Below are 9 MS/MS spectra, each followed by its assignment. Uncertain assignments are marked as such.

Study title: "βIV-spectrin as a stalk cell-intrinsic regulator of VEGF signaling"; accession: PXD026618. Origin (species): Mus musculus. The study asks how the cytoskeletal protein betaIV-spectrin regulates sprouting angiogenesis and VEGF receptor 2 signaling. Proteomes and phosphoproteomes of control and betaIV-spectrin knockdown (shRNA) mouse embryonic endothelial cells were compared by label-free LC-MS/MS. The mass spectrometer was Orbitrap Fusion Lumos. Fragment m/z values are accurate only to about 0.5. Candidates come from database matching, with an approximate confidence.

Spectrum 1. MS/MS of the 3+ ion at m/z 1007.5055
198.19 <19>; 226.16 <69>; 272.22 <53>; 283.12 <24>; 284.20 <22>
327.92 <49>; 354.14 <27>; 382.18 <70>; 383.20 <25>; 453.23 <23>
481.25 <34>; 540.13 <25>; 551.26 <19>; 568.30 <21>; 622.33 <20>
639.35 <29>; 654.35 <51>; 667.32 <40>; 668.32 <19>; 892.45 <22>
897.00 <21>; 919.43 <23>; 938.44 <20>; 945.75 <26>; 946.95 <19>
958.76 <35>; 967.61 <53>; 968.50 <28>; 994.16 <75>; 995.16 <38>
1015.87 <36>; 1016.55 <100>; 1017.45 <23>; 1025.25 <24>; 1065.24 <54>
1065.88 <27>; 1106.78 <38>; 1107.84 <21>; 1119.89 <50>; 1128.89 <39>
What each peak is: no ion series assigned
Top hit: no reliable match

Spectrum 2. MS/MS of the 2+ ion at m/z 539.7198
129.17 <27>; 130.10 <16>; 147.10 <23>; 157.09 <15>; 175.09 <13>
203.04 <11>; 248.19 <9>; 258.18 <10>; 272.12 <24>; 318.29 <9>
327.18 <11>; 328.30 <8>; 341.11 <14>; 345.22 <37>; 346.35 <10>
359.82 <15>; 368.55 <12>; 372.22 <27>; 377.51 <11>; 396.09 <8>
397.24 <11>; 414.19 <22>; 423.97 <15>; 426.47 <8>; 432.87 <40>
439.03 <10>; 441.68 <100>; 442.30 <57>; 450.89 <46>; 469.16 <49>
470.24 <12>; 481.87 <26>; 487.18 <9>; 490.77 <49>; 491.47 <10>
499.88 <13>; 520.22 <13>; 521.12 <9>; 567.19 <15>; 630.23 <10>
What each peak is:
y1 147.10
y2 248.19
y3 345.22
b2 272.12
b3 439.03
b4 567.19
y3-H2O 327.18
y4-H3PO4 414.19
b3-H3PO4 341.11
b4-H3PO4 469.16
a1 or y1-H2O 129.17
prec-H3PO4++ 490.77
b4-H3PO4 isotope 470.24
Top hit: RDS[+79.9663]KS[+79.9663]PTK, high
Share of listed intensity explained: 36%

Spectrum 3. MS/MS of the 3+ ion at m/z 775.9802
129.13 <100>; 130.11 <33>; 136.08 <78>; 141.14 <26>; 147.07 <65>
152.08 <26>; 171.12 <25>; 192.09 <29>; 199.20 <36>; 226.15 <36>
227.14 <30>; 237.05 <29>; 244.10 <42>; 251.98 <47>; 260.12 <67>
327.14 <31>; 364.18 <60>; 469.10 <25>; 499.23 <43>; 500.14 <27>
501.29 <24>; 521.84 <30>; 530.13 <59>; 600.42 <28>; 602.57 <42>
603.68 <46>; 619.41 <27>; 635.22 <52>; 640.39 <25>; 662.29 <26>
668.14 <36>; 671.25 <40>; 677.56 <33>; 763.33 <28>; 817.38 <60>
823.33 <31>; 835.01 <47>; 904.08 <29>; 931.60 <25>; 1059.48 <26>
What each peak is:
y1 147.07
y2 260.12
y5 619.41
b3 364.18
b14+++ 603.68
y1-H2O 129.13
y7-H3PO4 817.38
y11-H3PO4++ 677.56
a2 199.20
y10++ or b6-H3PO4 662.29
Top hit: LLHNS[+79.9663]DDQS[+79.9663]LKS[+79.9663]ETEELK, fairly high; or LLHNS[+79.9663]DDQS[+79.9663]LKSET[+79.9663]EELK, very low
Share of listed intensity explained: 33%

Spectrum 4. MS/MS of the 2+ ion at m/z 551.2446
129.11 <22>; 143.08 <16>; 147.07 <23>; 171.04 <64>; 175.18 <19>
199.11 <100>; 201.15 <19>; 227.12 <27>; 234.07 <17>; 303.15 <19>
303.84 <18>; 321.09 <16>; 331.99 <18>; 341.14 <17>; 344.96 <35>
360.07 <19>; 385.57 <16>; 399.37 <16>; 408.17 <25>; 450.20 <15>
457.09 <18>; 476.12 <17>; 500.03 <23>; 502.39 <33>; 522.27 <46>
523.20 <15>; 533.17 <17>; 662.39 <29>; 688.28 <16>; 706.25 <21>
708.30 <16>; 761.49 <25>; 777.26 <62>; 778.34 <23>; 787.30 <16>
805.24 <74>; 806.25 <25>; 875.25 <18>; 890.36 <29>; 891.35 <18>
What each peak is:
y1 147.07
y2 234.07
y3 321.09
y4 408.17
y7 708.30
y8 875.25
b2 227.12
y1-H2O 129.11
y3-H2O 303.15
y8-H3PO4 777.26
y9-H3PO4 890.36
a2 199.11
prec-H3PO4++ 502.39
y8-H3PO4 isotope 778.34
y9-H3PO4 isotope 891.35
Top hit: LLS[+79.9663]GNESSSK, high
Share of listed intensity explained: 42%

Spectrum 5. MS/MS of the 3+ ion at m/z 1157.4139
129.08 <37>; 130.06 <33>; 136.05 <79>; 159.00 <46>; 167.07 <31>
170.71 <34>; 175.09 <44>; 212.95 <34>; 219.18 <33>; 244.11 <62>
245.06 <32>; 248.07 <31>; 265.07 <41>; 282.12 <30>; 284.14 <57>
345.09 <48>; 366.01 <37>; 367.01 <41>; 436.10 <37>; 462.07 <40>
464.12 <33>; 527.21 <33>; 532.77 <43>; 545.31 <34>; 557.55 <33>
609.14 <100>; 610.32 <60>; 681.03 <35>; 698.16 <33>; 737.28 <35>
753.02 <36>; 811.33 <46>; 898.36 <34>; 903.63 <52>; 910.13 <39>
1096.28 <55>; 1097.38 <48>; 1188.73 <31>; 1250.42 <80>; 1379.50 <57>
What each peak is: no ion series assigned
Top hit: no reliable match

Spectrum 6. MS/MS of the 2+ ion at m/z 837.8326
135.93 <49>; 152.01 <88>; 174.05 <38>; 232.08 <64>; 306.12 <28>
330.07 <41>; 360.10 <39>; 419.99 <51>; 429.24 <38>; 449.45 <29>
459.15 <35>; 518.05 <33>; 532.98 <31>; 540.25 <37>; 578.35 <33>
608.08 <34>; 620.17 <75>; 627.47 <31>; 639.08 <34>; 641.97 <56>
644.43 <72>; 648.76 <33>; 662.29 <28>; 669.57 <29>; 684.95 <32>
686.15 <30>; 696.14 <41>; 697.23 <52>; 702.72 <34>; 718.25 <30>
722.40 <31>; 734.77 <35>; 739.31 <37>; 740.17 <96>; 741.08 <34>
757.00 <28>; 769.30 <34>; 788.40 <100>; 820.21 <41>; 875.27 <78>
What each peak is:
y2 232.08
y3 360.10
y4 459.15
y6 644.43
y8 788.40
y9 875.27
b5 518.05
b6 684.95
Top hit: LDSSDS[+79.9663]DSGSGQVQGR, low; or LDSS[+79.9663]DSDSGSGQVQGR, very low; or LDS[+79.9663]SDSDSGSGQVQGR, very low; or LDSSDSDS[+79.9663]GSGQVQGR, very low

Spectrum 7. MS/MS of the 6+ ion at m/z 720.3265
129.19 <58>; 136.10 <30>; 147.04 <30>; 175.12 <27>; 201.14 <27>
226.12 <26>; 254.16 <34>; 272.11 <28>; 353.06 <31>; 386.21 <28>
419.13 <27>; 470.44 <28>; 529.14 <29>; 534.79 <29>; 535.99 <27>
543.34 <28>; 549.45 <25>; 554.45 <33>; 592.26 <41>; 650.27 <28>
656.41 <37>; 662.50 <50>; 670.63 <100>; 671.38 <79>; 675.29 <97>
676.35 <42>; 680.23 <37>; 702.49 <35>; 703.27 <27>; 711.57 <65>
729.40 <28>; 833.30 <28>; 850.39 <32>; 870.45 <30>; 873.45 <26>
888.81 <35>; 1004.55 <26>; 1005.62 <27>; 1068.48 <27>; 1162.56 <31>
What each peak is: no ion series assigned
Top hit: none found

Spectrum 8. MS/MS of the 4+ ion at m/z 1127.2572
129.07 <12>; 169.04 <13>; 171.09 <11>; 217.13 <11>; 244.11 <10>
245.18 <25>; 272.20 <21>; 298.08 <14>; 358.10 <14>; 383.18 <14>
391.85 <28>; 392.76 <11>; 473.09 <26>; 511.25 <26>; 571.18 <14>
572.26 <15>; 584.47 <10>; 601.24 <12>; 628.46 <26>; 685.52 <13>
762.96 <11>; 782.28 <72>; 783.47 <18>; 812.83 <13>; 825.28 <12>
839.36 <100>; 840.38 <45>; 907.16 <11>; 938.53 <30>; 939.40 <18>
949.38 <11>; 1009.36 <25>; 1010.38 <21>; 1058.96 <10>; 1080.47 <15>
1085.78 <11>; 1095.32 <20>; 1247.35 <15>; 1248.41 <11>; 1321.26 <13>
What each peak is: no ion series assigned
Top hit: none found

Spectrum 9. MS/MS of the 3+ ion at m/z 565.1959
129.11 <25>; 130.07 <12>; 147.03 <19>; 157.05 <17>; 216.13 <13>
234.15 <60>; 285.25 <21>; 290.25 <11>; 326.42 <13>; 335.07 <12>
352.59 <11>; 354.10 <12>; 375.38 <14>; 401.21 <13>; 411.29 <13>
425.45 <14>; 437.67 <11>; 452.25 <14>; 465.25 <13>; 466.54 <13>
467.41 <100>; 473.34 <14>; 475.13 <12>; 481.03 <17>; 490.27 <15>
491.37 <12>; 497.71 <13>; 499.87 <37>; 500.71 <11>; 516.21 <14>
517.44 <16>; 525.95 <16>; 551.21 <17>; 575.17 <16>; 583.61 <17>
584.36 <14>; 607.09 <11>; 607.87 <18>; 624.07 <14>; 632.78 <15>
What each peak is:
y1 147.03
y2 234.15
y5 551.21
b2 285.25
b3 452.25
y2-H2O 216.13
b4-H3PO4 467.41
a1 or y1-H2O 129.11
b6-H3PO4++ or y7-H3PO4++ 375.38
Top hit: RKS[+79.9663]LS[+79.9663]DS[+79.9663]ESDDSK, low; or RKS[+79.9663]LSDS[+79.9663]ES[+79.9663]DDSK, very low; or RKS[+79.9663]LSDSES[+79.9663]DDS[+79.9663]K, very low; or RKSLS[+79.9663]DS[+79.9663]ES[+79.9663]DDSK, very low